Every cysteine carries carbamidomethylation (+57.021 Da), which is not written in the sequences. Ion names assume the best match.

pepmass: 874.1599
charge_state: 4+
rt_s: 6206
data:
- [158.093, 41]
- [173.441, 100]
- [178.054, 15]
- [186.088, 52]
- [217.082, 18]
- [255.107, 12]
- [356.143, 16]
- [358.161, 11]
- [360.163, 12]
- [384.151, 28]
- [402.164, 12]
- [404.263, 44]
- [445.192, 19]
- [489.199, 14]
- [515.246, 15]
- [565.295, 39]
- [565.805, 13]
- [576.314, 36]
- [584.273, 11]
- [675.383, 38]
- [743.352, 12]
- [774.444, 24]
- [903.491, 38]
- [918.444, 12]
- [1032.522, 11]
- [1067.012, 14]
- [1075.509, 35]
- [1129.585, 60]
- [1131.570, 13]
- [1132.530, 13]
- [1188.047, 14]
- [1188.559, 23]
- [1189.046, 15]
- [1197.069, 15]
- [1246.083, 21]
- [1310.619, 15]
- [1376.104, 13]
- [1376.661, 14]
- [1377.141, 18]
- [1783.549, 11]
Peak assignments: 404.26 y3 +TRK, 576.31 y5 +GD, 675.38 y6 +V, 774.44 y7 +V, 903.49 y8 +E, 1032.52 y9 +E, 1129.59 y10 +P, 565.30 y10(2+), 1075.51 y20(2+), 1132.53 y21(2+) +N, 1246.08 y23(2+) +VQ, 1310.62 y24(2+) +E, 186.09 b2 +NA, 402.16 b4 +SE, 515.25 b5 +L, 743.35 b7 +DL, 1067.01 y20-NH3(2+), 1188.05 y22-NH3(2+), 255.11 b3-H2O, 384.15 b4-H2O, 158.09 a2, 217.08 int(SE), 356.14 int(PEE), 358.16 int(ELD), 445.19 int(SELD), 489.20 int(DLME), 1188.56 y22-NH3(2+)+i
Leading candidate: NASELDLMEVQNPVTHDDGNANPEEVVGDTRK
Certainty: 90%
Other contenders: none
Theoretical neutral mass: 3492.6063 Da
Explained intensity: 72%
Measured neutral mass: 3492.610 Da
Order not fixed by the main ion series: N1-A2, S3-E4, D6-L7, V10-Q11, P13-N22, G28-D29, T30-K32

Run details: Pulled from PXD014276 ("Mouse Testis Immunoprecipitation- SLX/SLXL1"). The sample analysed here came from Mus musculus. The sample: material: testis lysate; treatment: SLX/SLXL1 antibody immunoprecipitation. Proteins were proteolysed with trypsin. Tandem mass spectra were obtained by HCD.